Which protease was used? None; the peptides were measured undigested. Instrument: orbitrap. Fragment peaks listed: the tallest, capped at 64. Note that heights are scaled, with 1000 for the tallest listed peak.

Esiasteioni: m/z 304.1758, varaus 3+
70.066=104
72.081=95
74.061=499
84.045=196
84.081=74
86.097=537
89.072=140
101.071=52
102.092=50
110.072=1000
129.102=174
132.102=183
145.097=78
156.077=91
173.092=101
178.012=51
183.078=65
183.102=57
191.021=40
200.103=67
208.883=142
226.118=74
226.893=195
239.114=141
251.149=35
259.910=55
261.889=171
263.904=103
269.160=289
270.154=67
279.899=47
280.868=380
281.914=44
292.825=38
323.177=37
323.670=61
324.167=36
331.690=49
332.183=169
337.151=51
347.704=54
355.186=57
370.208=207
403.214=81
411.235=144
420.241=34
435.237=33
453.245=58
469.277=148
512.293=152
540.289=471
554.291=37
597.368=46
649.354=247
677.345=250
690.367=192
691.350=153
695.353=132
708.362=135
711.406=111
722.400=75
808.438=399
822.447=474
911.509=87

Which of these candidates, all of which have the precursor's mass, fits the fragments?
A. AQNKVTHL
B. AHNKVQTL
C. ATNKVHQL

A
Number of matched b and y ions: 7 for A, 2 for B and 3 for C.

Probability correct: 99%
Identified fragments:
imm(H): 110.072
imm(L/I): 86.097
imm(T): 74.061
y7-NH3: 822.447
y2: 269.160
y3: 370.208
imm(Q-NH3): 84.045
y1: 132.102
y4: 469.277
y7-H2O(2+): 411.235
imm(V): 72.081
imm(K-NH3): 84.081
b2: 200.103
b2-NH3: 183.078
imm(Q): 101.071
y5: 597.368
y2-H2O: 251.149
y7(2+): 420.241